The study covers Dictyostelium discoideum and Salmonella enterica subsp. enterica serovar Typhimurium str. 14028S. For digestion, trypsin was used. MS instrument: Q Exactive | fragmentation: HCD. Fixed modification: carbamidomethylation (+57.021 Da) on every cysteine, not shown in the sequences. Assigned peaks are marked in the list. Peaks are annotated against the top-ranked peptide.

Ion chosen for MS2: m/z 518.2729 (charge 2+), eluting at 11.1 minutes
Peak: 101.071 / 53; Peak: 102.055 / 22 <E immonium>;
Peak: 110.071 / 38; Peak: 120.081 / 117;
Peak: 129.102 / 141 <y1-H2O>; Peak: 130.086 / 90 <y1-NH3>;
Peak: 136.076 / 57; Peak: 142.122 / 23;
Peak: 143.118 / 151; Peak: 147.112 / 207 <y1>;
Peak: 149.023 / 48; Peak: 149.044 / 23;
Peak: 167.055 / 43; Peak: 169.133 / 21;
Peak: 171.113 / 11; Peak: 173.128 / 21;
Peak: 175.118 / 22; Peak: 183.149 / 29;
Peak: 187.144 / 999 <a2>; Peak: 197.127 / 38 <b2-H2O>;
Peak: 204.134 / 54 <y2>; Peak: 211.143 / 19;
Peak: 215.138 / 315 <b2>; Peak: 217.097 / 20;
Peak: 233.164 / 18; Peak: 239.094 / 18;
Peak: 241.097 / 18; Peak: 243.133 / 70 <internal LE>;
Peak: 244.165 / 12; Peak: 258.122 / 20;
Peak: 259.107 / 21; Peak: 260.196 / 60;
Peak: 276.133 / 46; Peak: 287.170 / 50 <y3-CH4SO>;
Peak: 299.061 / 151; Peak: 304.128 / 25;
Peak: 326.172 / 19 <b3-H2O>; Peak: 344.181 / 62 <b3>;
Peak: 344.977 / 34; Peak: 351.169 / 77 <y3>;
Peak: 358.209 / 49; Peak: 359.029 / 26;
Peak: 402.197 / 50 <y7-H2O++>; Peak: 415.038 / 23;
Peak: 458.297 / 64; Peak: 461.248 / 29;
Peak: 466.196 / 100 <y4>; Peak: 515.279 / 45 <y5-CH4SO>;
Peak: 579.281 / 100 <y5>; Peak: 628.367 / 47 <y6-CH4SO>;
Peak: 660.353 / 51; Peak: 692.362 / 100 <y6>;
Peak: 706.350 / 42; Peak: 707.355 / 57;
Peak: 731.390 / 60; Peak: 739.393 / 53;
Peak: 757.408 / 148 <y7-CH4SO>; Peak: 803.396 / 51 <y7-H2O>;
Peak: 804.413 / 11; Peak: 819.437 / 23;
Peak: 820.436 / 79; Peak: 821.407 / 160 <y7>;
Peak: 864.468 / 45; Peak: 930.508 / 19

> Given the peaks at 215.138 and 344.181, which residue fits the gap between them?
The residue matching the gap of 129.043 is glutamate (E), residue mass 129.043.

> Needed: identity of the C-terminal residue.
Residue: lysine (K).

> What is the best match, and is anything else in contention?
TLELIDM[+15.9949]GK [99%]